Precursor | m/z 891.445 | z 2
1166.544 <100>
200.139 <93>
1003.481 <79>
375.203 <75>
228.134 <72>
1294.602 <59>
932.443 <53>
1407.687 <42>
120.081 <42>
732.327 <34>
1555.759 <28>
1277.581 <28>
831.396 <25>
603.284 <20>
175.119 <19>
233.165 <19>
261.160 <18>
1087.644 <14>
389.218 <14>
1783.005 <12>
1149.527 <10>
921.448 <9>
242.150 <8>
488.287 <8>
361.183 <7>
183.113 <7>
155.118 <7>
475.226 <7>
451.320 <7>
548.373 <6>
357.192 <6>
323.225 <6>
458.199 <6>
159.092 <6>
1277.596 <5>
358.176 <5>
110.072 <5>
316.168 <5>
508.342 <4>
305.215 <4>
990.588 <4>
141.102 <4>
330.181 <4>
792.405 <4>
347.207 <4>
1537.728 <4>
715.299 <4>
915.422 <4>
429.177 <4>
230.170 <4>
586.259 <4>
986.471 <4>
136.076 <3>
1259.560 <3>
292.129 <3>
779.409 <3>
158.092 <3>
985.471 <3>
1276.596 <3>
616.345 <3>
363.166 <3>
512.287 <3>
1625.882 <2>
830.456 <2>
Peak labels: {"y1": 175.119, "y3": 361.183, "y4": 475.226, "y5": 603.284, "y6": 732.327, "y7": 831.396, "y8": 932.443, "y9": 1003.481, "y10": 1166.544, "y11": 1294.602, "y12": 1407.687, "b2": 228.134, "b3": 375.203, "b4": 488.287, "b5": 616.345, "b6": 779.409, "y1-NH3": 158.092, "y4-NH3": 458.199, "y5-NH3": 586.259, "y6-NH3": 715.299, "y8-NH3": 915.422, "y9-H2O": 985.471, "y10-NH3": 1149.527, "y11-H2O": 1276.596, "y11-NH3": 1277.581, "y13-NH3": 1537.728, "b3-H2O": 357.192, "b3-NH3": 358.176, "a2": 200.139, "a3": 347.207, "int. IF-CO": 233.165, "int. LQ": 242.150, "int. IF": 261.160, "int. QY": 292.129, "int. QYA": 363.166, "int. FLQ": 389.218, "immonium F": 120.081, "immonium Y": 136.076}
Best hit: NIFLQYATVEQNGER
Estimated confidence: 99%
Mods: none
Chemical formula: C78H120N22O26
Theoretical neutral mass: 1780.8744 Da
Share of listed intensity explained: 84%
Cleavages seen: 12 of 14
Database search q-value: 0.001
Source protein: Calcium-binding mitochondrial carrier protein Aralar1 (SLC25A12, A0A9F2QY69)
Residues: 18-32

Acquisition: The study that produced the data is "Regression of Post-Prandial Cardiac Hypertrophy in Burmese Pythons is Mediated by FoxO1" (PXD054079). Sample: Python bivittatus. Experimental condition: material: heart ventricle tissue; mixed: pooled feeding timepoints (TMT multiplex). Enzyme: trypsin. Analysis was carried out on Q Exactive HF-X. These are deconvoluted peaks, so an ion of higher charge, the precursor included, can appear at its 1+ m/z.